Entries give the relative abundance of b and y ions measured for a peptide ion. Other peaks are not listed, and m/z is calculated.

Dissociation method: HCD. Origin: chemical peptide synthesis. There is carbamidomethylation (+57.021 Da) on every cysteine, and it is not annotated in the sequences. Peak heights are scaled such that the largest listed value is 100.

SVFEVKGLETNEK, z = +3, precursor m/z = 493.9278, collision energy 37
[147.113]=28 y1
[187.108]=44 b2
[246.127]=1 y4²⁺
[276.155]=16 y2
[334.176]=2 b3
[390.198]=19 y3
[459.748]=38 y8²⁺
[463.219]=1 b4
[491.246]=38 y4
[509.282]=12 y9²⁺
[573.804]=4 y10²⁺
[620.289]=23 y5
[647.338]=15 y11²⁺
[733.373]=11 y6
[790.394]=100 y7
[918.489]=37 y8
[1017.557]=14 y9
[1146.600]=2 y10

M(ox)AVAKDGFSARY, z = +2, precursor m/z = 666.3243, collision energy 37
[182.081]=8 y1
[219.080]=58 b2
[318.148]=42 b3
[338.182]=4 y2
[409.219]=5 y3
[472.235]=13 y8²⁺
[496.251]=9 y4
[507.754]=7 y9²⁺
[557.288]=3 y10²⁺
[592.807]=2 y11²⁺
[643.320]=7 y5
[700.341]=100 y6
[815.368]=71 y7
[943.463]=41 y8
[1014.500]=72 y9
[1113.569]=20 y10
[1184.606]=6 y11

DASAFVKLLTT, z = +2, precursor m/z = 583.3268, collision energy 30
[120.066]=65 y1
[187.071]=100 b2
[221.113]=77 y2
[274.103]=60 b3
[334.197]=3 y3
[345.140]=27 b4
[360.190]=3 b7²⁺
[411.260]=8 y7²⁺
[447.281]=4 y4
[492.209]=31 b5
[523.798]=4 b10²⁺
[575.376]=53 y5
[591.277]=21 b6
[674.445]=63 y6
[719.372]=8 b7
[821.513]=59 y7
[832.456]=46 b8
[892.550]=22 y8
[945.540]=36 b9
[979.582]=19 y9
[1046.588]=5 b10

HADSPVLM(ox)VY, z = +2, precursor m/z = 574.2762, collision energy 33
[182.081]=43 y1
[209.103]=10 b2
[254.611]=4 b5²⁺
[281.150]=23 y2
[304.145]=6 b6²⁺
[324.130]=6 b3
[360.687]=28 b7²⁺
[411.162]=17 b4
[428.185]=6 y3
[434.205]=21 b8²⁺
[508.215]=5 b5
[607.283]=100 b6
[720.367]=92 b7
[737.390]=2 y6
[867.403]=56 b8
[966.471]=11 b9

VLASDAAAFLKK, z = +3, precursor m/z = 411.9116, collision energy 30
[147.113]=40 y1
[213.160]=66 b2
[268.184]=6 y4²⁺
[275.208]=45 y2
[284.197]=2 b3
[303.702]=3 y5²⁺
[339.221]=3 y6²⁺
[374.739]=24 y7²⁺
[388.292]=35 y3
[432.253]=21 y8²⁺
[475.769]=68 y9²⁺
[486.256]=10 b5
[511.287]=70 y10²⁺
[535.360]=51 y4
[567.830]=15 y11²⁺
[606.397]=88 y5
[677.434]=100 y6
[748.472]=82 y7
[863.499]=70 y8
[950.531]=63 y9
[1021.568]=19 y10

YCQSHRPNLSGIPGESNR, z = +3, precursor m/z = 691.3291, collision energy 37
[175.119]=23 y1
[324.101]=14 b2
[330.159]=32 y6²⁺
[376.194]=13 y3
[505.237]=5 y4
[522.227]=10 b8²⁺
[562.258]=21 y5
[578.769]=4 b9²⁺
[650.796]=14 b11²⁺
[659.311]=100 y6
[676.251]=4 b5
[698.868]=9 y13²⁺
[767.398]=16 y14²⁺
[772.395]=4 y7
[810.914]=31 y15²⁺
[829.416]=13 y8
[874.943]=35 y16²⁺
[916.448]=15 y9
[954.958]=10 y17²⁺
[1240.628]=13 y12
[1300.585]=8 b11

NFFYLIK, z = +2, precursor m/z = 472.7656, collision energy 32
[147.113]=64 y1
[260.197]=64 y2
[262.119]=18 b2
[342.210]=3 y5²⁺
[373.281]=44 y3
[409.187]=14 b3
[415.744]=2 y6²⁺
[536.344]=98 y4
[572.250]=2 b4
[683.413]=100 y5
[830.481]=15 y6

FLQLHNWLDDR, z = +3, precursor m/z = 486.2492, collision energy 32
[175.119]=38 y1
[261.160]=17 b2
[290.146]=100 y2
[389.218]=5 b3
[405.173]=32 y3
[478.223]=64 y7²⁺
[502.302]=1 b4
[518.257]=32 y4
[534.765]=25 y8²⁺
[598.794]=19 y9²⁺
[639.361]=2 b5
[655.336]=41 y10²⁺
[704.336]=34 y5
[753.404]=4 b6
[818.379]=62 y6
[955.438]=37 y7
[1068.522]=11 y8